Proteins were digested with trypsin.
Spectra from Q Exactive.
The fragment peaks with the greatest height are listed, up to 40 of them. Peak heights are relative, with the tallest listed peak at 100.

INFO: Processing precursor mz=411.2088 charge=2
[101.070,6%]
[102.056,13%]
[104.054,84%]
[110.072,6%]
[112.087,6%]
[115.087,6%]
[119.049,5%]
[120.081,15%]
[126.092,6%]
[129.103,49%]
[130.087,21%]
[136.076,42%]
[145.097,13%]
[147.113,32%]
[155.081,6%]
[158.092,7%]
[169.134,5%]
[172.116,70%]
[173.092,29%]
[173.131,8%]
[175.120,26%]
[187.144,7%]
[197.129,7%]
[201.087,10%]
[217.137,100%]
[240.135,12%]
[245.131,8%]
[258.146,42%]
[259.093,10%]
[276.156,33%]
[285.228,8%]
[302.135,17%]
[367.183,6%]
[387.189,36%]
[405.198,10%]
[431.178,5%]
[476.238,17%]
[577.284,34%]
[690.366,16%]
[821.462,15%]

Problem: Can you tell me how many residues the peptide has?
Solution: Number of residues: 7.

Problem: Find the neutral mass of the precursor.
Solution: Computed: 820.403 Da. Method: (m/z − 1.00728) × 2.

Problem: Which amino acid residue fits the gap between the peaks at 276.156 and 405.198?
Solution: Difference 129.042, in line with glutamate (E) (residue mass 129.043).

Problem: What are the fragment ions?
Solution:
- y1, 147.113
- y2, 276.156
- y3, 405.198
- y4, 476.238
- y5, 577.284
- y6, 690.366
- b2, 245.131
- y1-H2O, 129.103
- y1-NH3, 130.087
- y2-H2O, 258.146
- y3-H2O, 387.189
- a2, 217.137
- int(TA-CO), 145.097
- int(TA-H2O), 155.081
- int(TA), 173.092
- int(AE), 201.087
- int(EE), 259.093
- int(TAE), 302.135
- int(TAEE), 431.178
- immonium E, 102.056
- immonium M, 104.054

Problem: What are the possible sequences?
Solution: MLTAEEK (high, 99%)

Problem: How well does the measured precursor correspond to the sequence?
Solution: The mass error is +3.6 ppm, as the calculated m/z is 411.2073.